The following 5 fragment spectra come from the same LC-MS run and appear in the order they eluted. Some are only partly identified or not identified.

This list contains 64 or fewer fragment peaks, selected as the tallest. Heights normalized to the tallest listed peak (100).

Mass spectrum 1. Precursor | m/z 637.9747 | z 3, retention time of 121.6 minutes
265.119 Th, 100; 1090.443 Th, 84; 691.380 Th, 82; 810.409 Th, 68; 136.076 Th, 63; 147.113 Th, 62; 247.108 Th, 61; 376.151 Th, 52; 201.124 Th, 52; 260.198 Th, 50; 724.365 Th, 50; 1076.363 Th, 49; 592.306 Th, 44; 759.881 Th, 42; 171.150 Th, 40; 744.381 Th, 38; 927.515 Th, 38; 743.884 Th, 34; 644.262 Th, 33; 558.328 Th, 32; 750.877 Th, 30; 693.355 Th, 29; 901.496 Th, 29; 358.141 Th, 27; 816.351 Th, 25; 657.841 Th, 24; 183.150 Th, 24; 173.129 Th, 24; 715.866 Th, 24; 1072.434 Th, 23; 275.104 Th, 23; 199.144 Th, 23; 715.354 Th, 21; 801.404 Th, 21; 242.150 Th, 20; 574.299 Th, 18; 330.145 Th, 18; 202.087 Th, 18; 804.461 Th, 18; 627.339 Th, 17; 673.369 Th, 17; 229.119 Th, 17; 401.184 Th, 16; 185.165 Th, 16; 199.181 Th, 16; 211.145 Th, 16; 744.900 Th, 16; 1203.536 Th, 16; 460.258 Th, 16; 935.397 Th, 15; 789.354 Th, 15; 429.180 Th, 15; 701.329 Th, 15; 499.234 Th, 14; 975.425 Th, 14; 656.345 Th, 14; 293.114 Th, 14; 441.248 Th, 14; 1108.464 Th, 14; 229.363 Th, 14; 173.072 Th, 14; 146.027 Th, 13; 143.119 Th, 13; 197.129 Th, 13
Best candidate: EYTAGREADDIVNW(+31.99)LK (90%)
Calculated mass: 1910.9010 Da
Intensity explained: 52%
Backbone bonds with an ion: 8 of 15
Organism: Mus musculus
Neutral mass: 1910.902 Da
Order not fixed by the main ion series: E1-Y2, G5-D10, N13-W14
Interpreted peaks:
265.119 Th, 100 "a2"; 1090.443 Th, 84 "b10-H2O"; 691.380 Th, 82 "y5"; 810.409 Th, 68 "y14^2+"; 136.076 Th, 63 "Imm-Y"; 147.113 Th, 62 "y1"; 247.108 Th, 61 "unassigned"; 376.151 Th, 52 "b3-H2O"; 201.124 Th, 52 "int. DI-CO"; 260.198 Th, 50 "y2"; 724.365 Th, 50 "y12^2+"; 1076.363 Th, 49 "unassigned"; 592.306 Th, 44 "y4"; 759.881 Th, 42 "y13^2+"; 171.150 Th, 40 "unassigned"; 744.381 Th, 38 "unassigned"; 927.515 Th, 38 "unassigned"; 743.884 Th, 34 "unassigned"; 644.262 Th, 33 "unassigned"; 558.328 Th, 32 "unassigned"; 750.877 Th, 30 "y13-H2O^2+"; 693.355 Th, 29 "unassigned"; 901.496 Th, 29 "unassigned"; 358.141 Th, 27 "unassigned"; 816.351 Th, 25 "unassigned"; 657.841 Th, 24 "unassigned"; 183.150 Th, 24 "unassigned"; 173.129 Th, 24 "unassigned"; 715.866 Th, 24 "unassigned"; 1072.434 Th, 23 "unassigned"; 275.104 Th, 23 "b2-H2O"; 199.144 Th, 23 "unassigned"; 715.354 Th, 21 "y12-H2O^2+"; 801.404 Th, 21 "y14-H2O^2+"; 242.150 Th, 20 "unassigned"; 574.299 Th, 18 "y4-H2O"; 330.145 Th, 18 "unassigned"; 202.087 Th, 18 "unassigned"; 804.461 Th, 18 "y6"; 627.339 Th, 17 "unassigned"; 673.369 Th, 17 "unassigned"; 229.119 Th, 17 "int. DI"; 401.184 Th, 16 "unassigned"; 185.165 Th, 16 "unassigned"; 199.181 Th, 16 "unassigned"; 211.145 Th, 16 "unassigned"; 744.900 Th, 16 "unassigned"; 1203.536 Th, 16 "b11-H2O"; 460.258 Th, 16 "y3-H2O"; 935.397 Th, 15 "unassigned"; 789.354 Th, 15 "b7-H2O"; 429.180 Th, 15 "unassigned"; 701.329 Th, 15 "unassigned"; 499.234 Th, 14 "unassigned"; 975.425 Th, 14 "b9-H2O"; 656.345 Th, 14 "unassigned"; 293.114 Th, 14 "b2"; 441.248 Th, 14 "unassigned"; 1108.464 Th, 14 "b10"; 229.363 Th, 14 "unassigned"; 173.072 Th, 14 "unassigned"; 146.027 Th, 13 "unassigned"; 143.119 Th, 13 "unassigned"; 197.129 Th, 13 "unassigned"

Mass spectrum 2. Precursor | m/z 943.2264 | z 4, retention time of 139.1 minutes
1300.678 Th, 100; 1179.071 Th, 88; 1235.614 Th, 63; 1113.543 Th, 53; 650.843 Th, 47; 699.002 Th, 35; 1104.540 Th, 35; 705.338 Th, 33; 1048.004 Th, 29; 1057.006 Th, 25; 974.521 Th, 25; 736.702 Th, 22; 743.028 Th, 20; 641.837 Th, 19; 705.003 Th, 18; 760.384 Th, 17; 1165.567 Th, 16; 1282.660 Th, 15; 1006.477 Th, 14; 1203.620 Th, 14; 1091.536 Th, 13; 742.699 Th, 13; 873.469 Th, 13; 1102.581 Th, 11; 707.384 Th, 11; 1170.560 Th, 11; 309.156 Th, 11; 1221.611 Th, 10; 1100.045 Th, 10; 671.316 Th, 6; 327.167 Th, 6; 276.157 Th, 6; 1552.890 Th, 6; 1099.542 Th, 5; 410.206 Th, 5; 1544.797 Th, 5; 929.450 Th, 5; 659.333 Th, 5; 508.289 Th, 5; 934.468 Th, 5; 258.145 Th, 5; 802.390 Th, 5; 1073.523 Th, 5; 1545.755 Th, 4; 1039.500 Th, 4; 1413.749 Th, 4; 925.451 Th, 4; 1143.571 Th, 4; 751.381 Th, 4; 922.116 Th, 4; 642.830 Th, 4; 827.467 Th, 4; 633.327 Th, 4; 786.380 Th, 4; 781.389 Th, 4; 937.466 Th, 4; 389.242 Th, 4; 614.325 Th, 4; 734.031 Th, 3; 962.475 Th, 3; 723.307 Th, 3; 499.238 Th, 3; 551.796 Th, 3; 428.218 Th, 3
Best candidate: VISHAISEHVEDAGVHSGDATLMLPTQTIS(+27.99)QGAIEK (35%)
Neutral mass: 3768.876 Da
Interpreted peaks:
1300.678 Th, 100 "y12"; 1179.071 Th, 88 "b23^2+"; 1235.614 Th, 63 "b24^2+"; 1113.543 Th, 53 "b22^2+"; 650.843 Th, 47 "y12^2+"; 699.002 Th, 35 "unassigned"; 1104.540 Th, 35 "b22-H2O^2+"; 705.338 Th, 33 "b21^3+ M+1"; 1048.004 Th, 29 "b21-H2O^2+"; 1057.006 Th, 25 "b21^2+"; 974.521 Th, 25 "b9"; 736.702 Th, 22 "unassigned"; 743.028 Th, 20 "b22^3+ M+1"; 641.837 Th, 19 "y12-H2O^2+"; 705.003 Th, 18 "b21^3+"; 760.384 Th, 17 "y7"; 1165.567 Th, 16 "b34^3+"; 1282.660 Th, 15 "y12-H2O"; 1006.477 Th, 14 "b20^2+"; 1203.620 Th, 14 "y11"; 1091.536 Th, 13 "unassigned"; 742.699 Th, 13 "b22^3+"; 873.469 Th, 13 "y8"; 1102.581 Th, 11 "y10"; 707.384 Th, 11 "y13^2+"; 1170.560 Th, 11 "unassigned"; 309.156 Th, 11 "int. PTQ-H2O"; 1221.611 Th, 10 "unassigned"; 1100.045 Th, 10 "unassigned"; 671.316 Th, 6 "b20^3+"; 327.167 Th, 6 "int. PTQ"; 276.157 Th, 6 "y2"; 1552.890 Th, 6 "unassigned"; 1099.542 Th, 5 "unassigned"; 410.206 Th, 5 "unassigned"; 1544.797 Th, 5 "b15"; 929.450 Th, 5 "unassigned"; 659.333 Th, 5 "b12^2+"; 508.289 Th, 5 "b5"; 934.468 Th, 5 "unassigned"; 258.145 Th, 5 "y2-H2O"; 802.390 Th, 5 "unassigned"; 1073.523 Th, 5 "unassigned"; 1545.755 Th, 4 "unassigned"; 1039.500 Th, 4 "unassigned"; 1413.749 Th, 4 "y13"; 925.451 Th, 4 "unassigned"; 1143.571 Th, 4 "unassigned"; 751.381 Th, 4 "unassigned"; 922.116 Th, 4 "unassigned"; 642.830 Th, 4 "unassigned"; 827.467 Th, 4 "unassigned"; 633.327 Th, 4 "unassigned"; 786.380 Th, 4 "b23^3+"; 781.389 Th, 4 "unassigned"; 937.466 Th, 4 "unassigned"; 389.242 Th, 4 "y3"; 614.325 Th, 4 "unassigned"; 734.031 Th, 3 "unassigned"; 962.475 Th, 3 "unassigned"; 723.307 Th, 3 "unassigned"; 499.238 Th, 3 "unassigned"; 551.796 Th, 3 "y10^2+"; 428.218 Th, 3 "int. PTQT"

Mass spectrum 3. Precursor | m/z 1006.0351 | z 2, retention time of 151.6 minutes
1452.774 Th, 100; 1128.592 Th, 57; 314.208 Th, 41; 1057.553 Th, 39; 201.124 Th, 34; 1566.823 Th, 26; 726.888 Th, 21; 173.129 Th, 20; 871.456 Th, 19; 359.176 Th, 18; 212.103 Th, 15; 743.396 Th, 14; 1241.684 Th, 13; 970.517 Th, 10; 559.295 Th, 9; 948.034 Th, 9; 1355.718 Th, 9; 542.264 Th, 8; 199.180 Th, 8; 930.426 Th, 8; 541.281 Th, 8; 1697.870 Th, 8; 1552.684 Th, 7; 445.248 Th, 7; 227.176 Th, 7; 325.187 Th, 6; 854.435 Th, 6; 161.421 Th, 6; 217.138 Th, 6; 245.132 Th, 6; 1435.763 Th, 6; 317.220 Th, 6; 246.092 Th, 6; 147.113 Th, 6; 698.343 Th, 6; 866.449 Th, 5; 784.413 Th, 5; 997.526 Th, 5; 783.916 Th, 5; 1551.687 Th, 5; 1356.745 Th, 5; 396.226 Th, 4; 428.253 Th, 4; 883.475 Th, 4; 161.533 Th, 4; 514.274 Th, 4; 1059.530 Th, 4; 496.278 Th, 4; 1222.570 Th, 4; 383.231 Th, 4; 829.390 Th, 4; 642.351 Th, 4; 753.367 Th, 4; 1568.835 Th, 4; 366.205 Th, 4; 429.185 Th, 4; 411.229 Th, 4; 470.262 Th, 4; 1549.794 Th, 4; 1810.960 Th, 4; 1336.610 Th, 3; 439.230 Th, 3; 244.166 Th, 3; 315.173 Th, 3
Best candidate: TVLMNPNIASVQTN(-17.03)EVGLK (70%)
Neutral mass: 2010.056 Da
Interpreted peaks:
1452.774 Th, 100 "y14"; 1128.592 Th, 57 "y11"; 314.208 Th, 41 "b3"; 1057.553 Th, 39 "y10"; 201.124 Th, 34 "b2"; 1566.823 Th, 26 "y15"; 726.888 Th, 21 "y14^2+"; 173.129 Th, 20 "a2"; 871.456 Th, 19 "y8"; 359.176 Th, 18 "int. LMN"; 212.103 Th, 15 "int. NP"; 743.396 Th, 14 "y7"; 1241.684 Th, 13 "y12"; 970.517 Th, 10 "y9"; 559.295 Th, 9 "b5"; 948.034 Th, 9 "unassigned"; 1355.718 Th, 9 "y13"; 542.264 Th, 8 "b5-NH3"; 199.180 Th, 8 "unassigned"; 930.426 Th, 8 "unassigned"; 541.281 Th, 8 "b5-H2O"; 1697.870 Th, 8 "y16"; 1552.684 Th, 7 "unassigned"; 445.248 Th, 7 "b4"; 227.176 Th, 7 "unassigned"; 325.187 Th, 6 "int. PNI"; 854.435 Th, 6 "y8-NH3"; 161.421 Th, 6 "unassigned"; 217.138 Th, 6 "int. LM-CO"; 245.132 Th, 6 "int. LM"; 1435.763 Th, 6 "y14-NH3"; 317.220 Th, 6 "y3"; 246.092 Th, 6 "int. MN"; 147.113 Th, 6 "y1"; 698.343 Th, 6 "unassigned"; 866.449 Th, 5 "b8-NH3"; 784.413 Th, 5 "y15^2+ M+1"; 997.526 Th, 5 "p-NH3^2+"; 783.916 Th, 5 "y15^2+"; 1551.687 Th, 5 "unassigned"; 1356.745 Th, 5 "unassigned"; 396.226 Th, 4 "int. PNIA"; 428.253 Th, 4 "unassigned"; 883.475 Th, 4 "b8"; 161.533 Th, 4 "unassigned"; 514.274 Th, 4 "unassigned"; 1059.530 Th, 4 "unassigned"; 496.278 Th, 4 "unassigned"; 1222.570 Th, 4 "unassigned"; 383.231 Th, 4 "unassigned"; 829.390 Th, 4 "unassigned"; 642.351 Th, 4 "y6"; 753.367 Th, 4 "b7-NH3"; 1568.835 Th, 4 "unassigned"; 366.205 Th, 4 "unassigned"; 429.185 Th, 4 "unassigned"; 411.229 Th, 4 "unassigned"; 470.262 Th, 4 "unassigned"; 1549.794 Th, 4 "y15-NH3"; 1810.960 Th, 4 "y17"; 1336.610 Th, 3 "unassigned"; 439.230 Th, 3 "int. NPNI"; 244.166 Th, 3 "unassigned"; 315.173 Th, 3 "unassigned"

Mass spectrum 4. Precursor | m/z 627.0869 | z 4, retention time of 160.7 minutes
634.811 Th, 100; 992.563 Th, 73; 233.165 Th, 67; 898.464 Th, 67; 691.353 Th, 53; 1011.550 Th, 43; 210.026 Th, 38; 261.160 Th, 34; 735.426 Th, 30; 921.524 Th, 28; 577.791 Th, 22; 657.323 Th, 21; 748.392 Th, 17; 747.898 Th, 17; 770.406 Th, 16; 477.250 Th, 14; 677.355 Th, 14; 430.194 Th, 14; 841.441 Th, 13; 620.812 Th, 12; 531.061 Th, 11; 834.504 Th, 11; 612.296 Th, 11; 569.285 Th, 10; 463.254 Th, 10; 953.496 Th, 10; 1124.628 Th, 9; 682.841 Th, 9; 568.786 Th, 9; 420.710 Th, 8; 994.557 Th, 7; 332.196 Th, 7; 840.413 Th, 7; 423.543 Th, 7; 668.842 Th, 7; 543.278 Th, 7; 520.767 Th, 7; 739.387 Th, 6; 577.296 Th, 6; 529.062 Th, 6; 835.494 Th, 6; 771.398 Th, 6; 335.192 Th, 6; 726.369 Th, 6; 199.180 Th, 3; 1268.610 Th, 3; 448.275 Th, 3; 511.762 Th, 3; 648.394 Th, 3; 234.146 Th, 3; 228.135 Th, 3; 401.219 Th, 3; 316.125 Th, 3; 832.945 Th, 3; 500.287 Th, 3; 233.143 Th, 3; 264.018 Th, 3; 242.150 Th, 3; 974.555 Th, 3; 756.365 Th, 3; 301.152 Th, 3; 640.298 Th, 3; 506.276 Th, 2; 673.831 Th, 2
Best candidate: FRGHLDNISNNLLIGAINIEN(-17.03)GK (70%)
Neutral mass: 2504.318 Da
Interpreted peaks:
634.811 Th, 100 "b11^2+"; 992.563 Th, 73 "unassigned"; 233.165 Th, 67 "unassigned"; 898.464 Th, 67 "y9"; 691.353 Th, 53 "b12^2+"; 1011.550 Th, 43 "y10"; 210.026 Th, 38 "unassigned"; 261.160 Th, 34 "unassigned"; 735.426 Th, 30 "unassigned"; 921.524 Th, 28 "unassigned"; 577.791 Th, 22 "b10^2+"; 657.323 Th, 21 "y6"; 748.392 Th, 17 "unassigned"; 747.898 Th, 17 "b13^2+"; 770.406 Th, 16 "y7"; 477.250 Th, 14 "b8^2+"; 677.355 Th, 14 "unassigned"; 430.194 Th, 14 "y4"; 841.441 Th, 13 "y8"; 620.812 Th, 12 "unassigned"; 531.061 Th, 11 "unassigned"; 834.504 Th, 11 "unassigned"; 612.296 Th, 11 "unassigned"; 569.285 Th, 10 "b10-H2O^2+ M+1"; 463.254 Th, 10 "unassigned"; 953.496 Th, 10 "b8"; 1124.628 Th, 9 "y11"; 682.841 Th, 9 "b12-NH3^2+"; 568.786 Th, 9 "b10-H2O^2+"; 420.710 Th, 8 "b7^2+"; 994.557 Th, 7 "unassigned"; 332.196 Th, 7 "unassigned"; 840.413 Th, 7 "b7"; 423.543 Th, 7 "b11^3+"; 668.842 Th, 7 "unassigned"; 543.278 Th, 7 "y5"; 520.767 Th, 7 "b9^2+"; 739.387 Th, 6 "b13-NH3^2+"; 577.296 Th, 6 "unassigned"; 529.062 Th, 6 "unassigned"; 835.494 Th, 6 "unassigned"; 771.398 Th, 6 "unassigned"; 335.192 Th, 6 "unassigned"; 726.369 Th, 6 "b6"; 199.180 Th, 3 "unassigned"; 1268.610 Th, 3 "b11"; 448.275 Th, 3 "unassigned"; 511.762 Th, 3 "b9-H2O^2+"; 648.394 Th, 3 "unassigned"; 234.146 Th, 3 "unassigned"; 228.135 Th, 3 "int. NI"; 401.219 Th, 3 "unassigned"; 316.125 Th, 3 "int. SNN"; 832.945 Th, 3 "b15^2+"; 500.287 Th, 3 "unassigned"; 233.143 Th, 3 "unassigned"; 264.018 Th, 3 "unassigned"; 242.150 Th, 3 "int. IGA"; 974.555 Th, 3 "unassigned"; 756.365 Th, 3 "unassigned"; 301.152 Th, 3 "y3"; 640.298 Th, 3 "y6-NH3"; 506.276 Th, 2 "y10^2+"; 673.831 Th, 2 "unassigned"

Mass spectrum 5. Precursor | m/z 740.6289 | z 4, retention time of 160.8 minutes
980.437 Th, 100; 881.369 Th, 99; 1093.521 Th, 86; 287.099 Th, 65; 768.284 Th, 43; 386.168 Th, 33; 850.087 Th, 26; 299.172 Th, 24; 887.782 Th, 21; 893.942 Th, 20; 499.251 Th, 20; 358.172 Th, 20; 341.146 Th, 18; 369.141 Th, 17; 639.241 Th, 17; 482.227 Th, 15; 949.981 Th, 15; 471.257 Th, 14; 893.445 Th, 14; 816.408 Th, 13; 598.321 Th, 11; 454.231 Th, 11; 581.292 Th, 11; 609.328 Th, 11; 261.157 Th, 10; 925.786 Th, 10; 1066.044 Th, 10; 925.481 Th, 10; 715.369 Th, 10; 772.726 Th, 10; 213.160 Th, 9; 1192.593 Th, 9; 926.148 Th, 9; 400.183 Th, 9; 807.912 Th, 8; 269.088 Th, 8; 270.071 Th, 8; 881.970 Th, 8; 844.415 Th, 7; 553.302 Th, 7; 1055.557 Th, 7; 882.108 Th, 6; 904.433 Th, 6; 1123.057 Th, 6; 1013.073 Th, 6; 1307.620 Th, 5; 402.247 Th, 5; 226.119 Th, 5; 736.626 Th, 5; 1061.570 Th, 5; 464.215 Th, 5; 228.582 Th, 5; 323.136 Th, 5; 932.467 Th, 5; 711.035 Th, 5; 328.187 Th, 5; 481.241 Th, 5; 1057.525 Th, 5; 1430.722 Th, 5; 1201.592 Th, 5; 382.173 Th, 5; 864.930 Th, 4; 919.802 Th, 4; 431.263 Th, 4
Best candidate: not identified
Neutral mass: 2958.486 Da

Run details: The sample comes from Mus musculus. The sample: material: primary hepatocytes; genotype: liver-specific Cluh knockout. The protein sample was treated with trypsin for digestion. Fragment spectra were generated by HCD and measured on Q Exactive.